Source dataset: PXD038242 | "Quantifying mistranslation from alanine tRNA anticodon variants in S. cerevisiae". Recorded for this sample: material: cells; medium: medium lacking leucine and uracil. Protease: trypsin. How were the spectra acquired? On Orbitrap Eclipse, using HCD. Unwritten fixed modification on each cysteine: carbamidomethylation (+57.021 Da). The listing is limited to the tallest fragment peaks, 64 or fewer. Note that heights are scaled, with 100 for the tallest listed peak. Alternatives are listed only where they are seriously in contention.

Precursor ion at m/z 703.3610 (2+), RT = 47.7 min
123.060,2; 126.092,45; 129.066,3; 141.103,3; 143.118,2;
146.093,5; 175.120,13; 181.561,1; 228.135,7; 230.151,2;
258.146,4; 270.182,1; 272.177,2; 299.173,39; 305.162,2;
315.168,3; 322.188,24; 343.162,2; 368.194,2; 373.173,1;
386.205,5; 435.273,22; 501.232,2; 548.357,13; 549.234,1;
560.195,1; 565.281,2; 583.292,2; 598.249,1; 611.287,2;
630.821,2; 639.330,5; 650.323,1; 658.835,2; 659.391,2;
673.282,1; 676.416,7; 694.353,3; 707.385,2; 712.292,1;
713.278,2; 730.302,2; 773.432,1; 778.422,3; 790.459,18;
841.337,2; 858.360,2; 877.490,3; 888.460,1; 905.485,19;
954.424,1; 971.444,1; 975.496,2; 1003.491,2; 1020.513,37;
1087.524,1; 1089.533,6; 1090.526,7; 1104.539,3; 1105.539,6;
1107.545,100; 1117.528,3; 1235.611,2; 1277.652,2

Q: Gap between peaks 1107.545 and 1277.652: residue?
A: The residue matching the gap of 170.107 is lysine (K) with acetylation, residue mass 170.106.

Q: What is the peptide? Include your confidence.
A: AGK(ac)SDDNQLLFR (0.99)

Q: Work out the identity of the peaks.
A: y9 (1107.545) | imm K(ac)-NH3 (126.092) | b3 (299.173) | y8 (1020.513) | y2 (322.188) | y3 (435.273) | y7 (905.485) | y6 (790.459) | y1 (175.120) | y4 (548.357) | y5 (676.416) | internal GK(ac) (228.135) | y9-NH3 (1090.526) | y9-H2O (1089.533) | b4 (386.205) | y10++ (639.330) | internal K(ac)S (258.146) | internal GK(ac)S (315.168) | b2 (129.066) | p-H2O++ (694.353) | b4-H2O (368.194) | y10 (1277.652) | y5-NH3 (659.391) | y8-NH3 (1003.491) | internal K(ac)S-CO (230.151) | y10-NH3++ (630.821) | b7-NH3 (713.278) | b8 (858.360) | imm K(ac) (143.118) | y11-H2O++ (658.835) | b7 (730.302) | b8-NH3 (841.337) | b5 (501.232) | y2-NH3 (305.162) | b7-H2O (712.292) | internal K(ac)SD (373.173) | y7-NH3 (888.460) | b9 (971.444) | y6-NH3 (773.432) | b9-NH3 (954.424) | b6-H2O (598.249)

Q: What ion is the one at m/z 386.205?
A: That's b4 at m/z 386.205, in other words the first 4 residues (AGKS), charge 1+.

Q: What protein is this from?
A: Endoplasmic reticulum transmembrane helix translocase (SPF1, P39986), residues 724 to 735.

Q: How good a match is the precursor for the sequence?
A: The calculated m/z comes out at 703.3571, for an error of +5.5 ppm.